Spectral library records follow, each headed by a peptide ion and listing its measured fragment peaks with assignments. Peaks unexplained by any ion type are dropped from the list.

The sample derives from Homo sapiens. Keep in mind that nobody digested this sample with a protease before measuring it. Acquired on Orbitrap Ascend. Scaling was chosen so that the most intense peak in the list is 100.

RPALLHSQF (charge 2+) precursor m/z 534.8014
110.071 78 Imm-H
120.081 17 Imm-F
216.098 27 int SQ
225.098 9 int HS
254.162 8 b2
276.135 28 y2-H2O
277.118 22 y2-NH3
381.177 8 y3
438.283 17 b4
518.237 9 y4
525.797 20 precursor-H2O^2
526.289 95 precursor-NH3^2
660.431 18 a6
688.425 68 b6
757.449 52 b7-H2O
775.457 60 b7
885.507 52 b8-H2O
886.491 11 b8-NH3
903.516 67 b8
1068.594 100 precursor
Match probability: 99%

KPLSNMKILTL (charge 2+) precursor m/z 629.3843
233.150 48 y2
456.773 24 b8^2
554.833 34 b10-H2O^2
563.839 29 b10^2
620.381 32 precursor-H2O^2
620.882 51 precursor-NH3^2
671.360 22 b6
799.453 24 b7
912.539 48 b8
1025.627 100 b9
1129.673 20 y10
Match probability: 99%

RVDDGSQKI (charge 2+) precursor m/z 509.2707
239.151 1 b2-NH3
260.197 6 y2
354.180 3 b3-NH3
371.205 3 b3
486.231 11 b4
500.266 4 precursor-H2O^2
532.310 2 y5
543.252 3 b5
602.290 2 a6
612.274 4 b6-H2O
630.284 14 b6
730.349 10 a7
740.335 3 b7-H2O
741.320 1 b7-NH3
758.344 39 b7
886.444 4 b8
1017.531 100 precursor
Match probability: 99%

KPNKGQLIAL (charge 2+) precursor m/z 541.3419
132.102 3 y1
185.129 2 y2-H2O
203.139 12 y2
226.156 3 b2
375.220 4 b7-NH3^2
532.337 3 precursor-H2O^2
638.366 3 int PNKGQL
653.376 6 b6
738.462 11 a7
766.458 29 b7
851.547 53 a8
862.523 11 b8-NH3
879.541 53 b8
922.584 24 a9
950.579 21 b9
953.580 10 y9
1081.677 100 precursor
Match probability: 98%